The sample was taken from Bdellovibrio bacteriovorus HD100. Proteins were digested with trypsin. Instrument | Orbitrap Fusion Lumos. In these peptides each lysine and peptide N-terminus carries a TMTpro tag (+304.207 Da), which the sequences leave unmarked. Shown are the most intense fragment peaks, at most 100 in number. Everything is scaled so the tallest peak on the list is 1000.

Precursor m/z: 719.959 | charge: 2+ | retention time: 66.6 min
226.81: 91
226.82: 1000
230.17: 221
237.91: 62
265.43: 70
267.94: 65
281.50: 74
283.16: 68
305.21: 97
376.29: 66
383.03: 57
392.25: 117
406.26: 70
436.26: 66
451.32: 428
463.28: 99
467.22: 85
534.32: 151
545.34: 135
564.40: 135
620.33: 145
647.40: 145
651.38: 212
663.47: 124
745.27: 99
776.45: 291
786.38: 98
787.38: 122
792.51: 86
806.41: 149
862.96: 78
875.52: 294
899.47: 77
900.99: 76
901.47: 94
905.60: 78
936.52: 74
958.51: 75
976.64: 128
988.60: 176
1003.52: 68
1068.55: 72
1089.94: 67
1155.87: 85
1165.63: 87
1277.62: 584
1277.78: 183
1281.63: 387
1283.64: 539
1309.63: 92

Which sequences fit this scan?
* SAAIEVLK - confident, 99%

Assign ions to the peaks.
305.21  intact tag
392.25  b1
451.32  y1
463.28  b2
534.32  b3
564.40  y2
647.40  b4
663.47  y3
776.45  b5
792.51  y4
875.52  b6
905.60  y5
976.64  y6
988.60  b7

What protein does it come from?
Uncharacterized protein (Bd2399, Q6MKJ1), residues 153 to 160.